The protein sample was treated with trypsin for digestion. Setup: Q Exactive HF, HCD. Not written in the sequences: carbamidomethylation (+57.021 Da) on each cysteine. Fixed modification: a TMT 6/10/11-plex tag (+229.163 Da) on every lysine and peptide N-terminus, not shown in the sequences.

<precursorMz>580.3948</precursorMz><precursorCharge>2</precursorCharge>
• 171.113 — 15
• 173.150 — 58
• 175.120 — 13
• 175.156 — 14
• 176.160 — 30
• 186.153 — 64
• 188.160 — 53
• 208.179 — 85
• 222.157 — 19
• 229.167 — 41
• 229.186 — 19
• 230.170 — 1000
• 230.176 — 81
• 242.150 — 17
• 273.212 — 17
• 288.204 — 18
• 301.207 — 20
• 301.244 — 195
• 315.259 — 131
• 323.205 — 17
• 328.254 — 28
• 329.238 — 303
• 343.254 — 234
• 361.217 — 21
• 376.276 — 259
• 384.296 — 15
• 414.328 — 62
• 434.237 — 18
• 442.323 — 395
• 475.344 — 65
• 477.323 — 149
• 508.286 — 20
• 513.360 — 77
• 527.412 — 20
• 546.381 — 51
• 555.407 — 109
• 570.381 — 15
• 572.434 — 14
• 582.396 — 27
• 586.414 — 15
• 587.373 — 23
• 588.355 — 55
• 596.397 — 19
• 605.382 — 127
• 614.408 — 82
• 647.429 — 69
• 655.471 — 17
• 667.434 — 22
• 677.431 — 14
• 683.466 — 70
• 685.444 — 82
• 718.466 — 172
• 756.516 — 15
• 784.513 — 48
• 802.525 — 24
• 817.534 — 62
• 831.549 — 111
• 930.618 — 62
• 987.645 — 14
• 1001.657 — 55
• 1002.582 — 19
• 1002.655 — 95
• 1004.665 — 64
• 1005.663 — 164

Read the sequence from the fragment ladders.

The precursor, m/z 580.3948 with charge state 2+, has neutral mass 1158.775 Da.

The y series goes from the C-terminus, and its starting value is water plus a proton (19.018):
y1 376.276: +357.258 = K(+229.16)
y2 475.344: +99.068 = V
y3 546.381: +71.037 = A
y4 647.429: +101.048 = T
y5 718.466: +71.037 = A
y6 817.534: +99.068 = V
Remaining mass between the last y ion and MH+: 342.25 = L/I with the terminal +229.16

In the b series, reading runs from the N-terminus and begins at a proton (1.007):
b1 343.254: +342.247 = L/I with the terminal +229.16
b2 442.323: +99.069 = V
b3 513.360: +71.037 = A
b4 614.408: +101.048 = T
b5 685.444: +71.036 = A
b6 784.513: +99.069 = V
Spacing between the final b ion and MH+ minus water: 357.26 = K(+229.16)

The matched peptide is LVATAVK, calculated mass 1158.774 Da. These steps cannot tell L from I.

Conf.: 0.99
Fragment assignments:
y1: 376.276
y2: 475.344
y3: 546.381
y4: 647.429
y5: 718.466
y6: 817.534
b1: 343.254
b2: 442.323
b3: 513.360
b4: 614.408
b5: 685.444
b6: 784.513
b4-H2O: 596.397
b5-H2O: 667.434
a1: 315.259
a2: 414.328
a4: 586.414
a6: 756.516
intact tag: 230.170